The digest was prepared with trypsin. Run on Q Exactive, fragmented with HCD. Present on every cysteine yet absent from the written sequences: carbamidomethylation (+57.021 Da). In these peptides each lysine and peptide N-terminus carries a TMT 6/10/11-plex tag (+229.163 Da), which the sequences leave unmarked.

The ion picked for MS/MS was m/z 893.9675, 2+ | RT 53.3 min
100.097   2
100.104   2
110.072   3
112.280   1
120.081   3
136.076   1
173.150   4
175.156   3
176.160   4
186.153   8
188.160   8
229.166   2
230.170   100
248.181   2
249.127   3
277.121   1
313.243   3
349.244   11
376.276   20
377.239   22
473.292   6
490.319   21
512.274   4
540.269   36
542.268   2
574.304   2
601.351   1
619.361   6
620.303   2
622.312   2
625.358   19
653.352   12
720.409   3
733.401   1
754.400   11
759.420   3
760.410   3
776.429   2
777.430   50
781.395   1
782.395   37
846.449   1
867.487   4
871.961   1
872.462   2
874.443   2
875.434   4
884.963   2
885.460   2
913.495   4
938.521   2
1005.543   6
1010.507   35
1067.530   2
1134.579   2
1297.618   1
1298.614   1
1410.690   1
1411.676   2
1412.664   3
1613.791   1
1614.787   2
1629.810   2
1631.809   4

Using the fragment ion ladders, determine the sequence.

Precursor at m/z 893.9675 and 2+, hence neutral mass 1785.920 Da.

y-ion ladder, read starting at the C-terminus, from H2O plus a proton (19.018):
y1 376.276: +357.258 = K(+229.16)
y2 490.319: +114.043 = N
y3 619.361: +129.042 = E
y4 720.409: +101.048 = T
y5 777.430: +57.021 = G
y7 1005.543: +228.113 = possibly D + L/I, or E + V, or M + P (order not shown)
y8 1134.579: +129.036 = E
y10 1410.690: +276.111 = possibly E + F (order not shown)
Taking the last y ion from MH+ leaves 376.24 = F with the terminal +229.16

b-ion ladder, read starting at the N-terminus, from a single proton (1.007):
b1 377.239: +376.232 = F with the terminal +229.16
b2 540.269: +163.030 = M(+31.99)
b3 653.352: +113.083 = L/I
b4 782.395: +129.043 = E
b6 1010.507: +228.112 = possibly D + L/I, or E + V, or M + P (order not shown)
b7 1067.530: +57.023 = G
b9 1297.618: +230.088 = possibly E + T (order not shown)
Beyond the last b ion, up to the whole peptide (MH+, less water): 471.30 = possibly K(+229.16) + N (order not shown)

Combined: FM[Dioxidation]LE(228.112 Da)GTENK. These steps give only the mass of each gap. Any L could be I.

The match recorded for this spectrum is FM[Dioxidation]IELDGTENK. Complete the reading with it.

228.112 = LD (calculated 228.111)
Total: 1785.922 Da calculated, 1785.920 Da from the precursor.

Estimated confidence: high, 90%
Assigned peaks: 376.276 = y1 | 490.319 = y2 | 619.361 = y3 | 720.409 = y4 | 777.430 = y5 | 1005.543 = y7 | 1134.579 = y8 | 1410.690 = y10 | 377.239 = b1 | 540.269 = b2 | 653.352 = b3 | 782.395 = b4 | 1010.507 = b6 | 1067.530 = b7 | 1297.618 = b9 | 473.292 = y2-NH3 | 601.351 = y3-H2O | 759.420 = y5-H2O | 760.410 = y5-NH3 | 874.443 = y6-H2O | 875.434 = y6-NH3 | 349.244 = a1 | 512.274 = a2 | 625.358 = a3 | 754.400 = a4 | 884.963 = prec-H2O++ | 885.460 = prec-NH3++ | 249.127 = internal M[Dioxidation]I-CO | 277.121 = internal M[Dioxidation]I | 120.081 = immonium F | 230.170 = whole tag | 1298.614 = b9 iso1